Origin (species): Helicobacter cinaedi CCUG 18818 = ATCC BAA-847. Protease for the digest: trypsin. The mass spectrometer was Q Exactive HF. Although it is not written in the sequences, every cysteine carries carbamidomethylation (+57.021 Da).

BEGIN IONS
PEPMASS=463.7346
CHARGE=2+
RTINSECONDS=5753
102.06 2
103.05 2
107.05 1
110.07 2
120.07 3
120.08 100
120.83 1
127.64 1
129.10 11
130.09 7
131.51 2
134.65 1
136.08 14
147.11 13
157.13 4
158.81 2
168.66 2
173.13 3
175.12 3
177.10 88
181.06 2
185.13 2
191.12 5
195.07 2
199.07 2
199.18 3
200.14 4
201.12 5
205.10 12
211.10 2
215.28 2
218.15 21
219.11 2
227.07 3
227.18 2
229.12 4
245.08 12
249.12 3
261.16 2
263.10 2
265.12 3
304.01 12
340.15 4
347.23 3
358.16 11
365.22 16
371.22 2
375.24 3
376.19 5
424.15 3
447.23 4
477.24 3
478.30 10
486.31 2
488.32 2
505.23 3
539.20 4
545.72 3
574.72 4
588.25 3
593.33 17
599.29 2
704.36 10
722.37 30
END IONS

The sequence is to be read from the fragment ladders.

Precursor at m/z 463.7346 and 2+, hence neutral mass 925.455 Da.

From the C-terminus, the y series, with water plus one proton (19.018) as its origin:
y1 147.11: +128.09 = K
y2 218.15: +71.04 = A
y3 365.22: +147.07 = F
y4 478.30: +113.08 = L/I
y5 593.33: +115.03 = D
y6 722.37: +129.04 = E
From the last y ion to the whole peptide (MH+): 204.09 = a gap that could be F + G

So far the sequence reads {204.09}EDLFAK, with masses in place of the unread parts. Each L may be isoleucine.

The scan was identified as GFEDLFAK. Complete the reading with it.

204.09 = GF (calculated 204.090)
Peptide mass: 925.455 Da (calculated).

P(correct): 0.99
Annotation: {"immonium F": 120.08, "a(2)": 177.10, "y(6)": 722.37, "y(2)": 218.15, "y(5)": 593.33, "y(3)": 365.22, "y(1)": 147.11, "internal-ED": 245.08, "b(2)": 205.10, "internal-EDL": 358.16, "y(1)-H2O": 129.10, "y(4)": 478.30, "y(6)-H2O": 704.36, "y(1)-NH3": 130.09, "internal-DLF": 376.19, "y(2)-NH3": 201.12, "internal-FA-CO": 191.12, "internal-DL": 229.12, "y(2)-H2O": 200.14, "internal-DLFA": 447.23, "internal-EDL-H2O": 340.15, "internal-ED-H2O": 227.07, "internal-FEDL": 505.23, "immonium E": 102.06, "internal-FA": 219.11, "internal-LF": 261.16}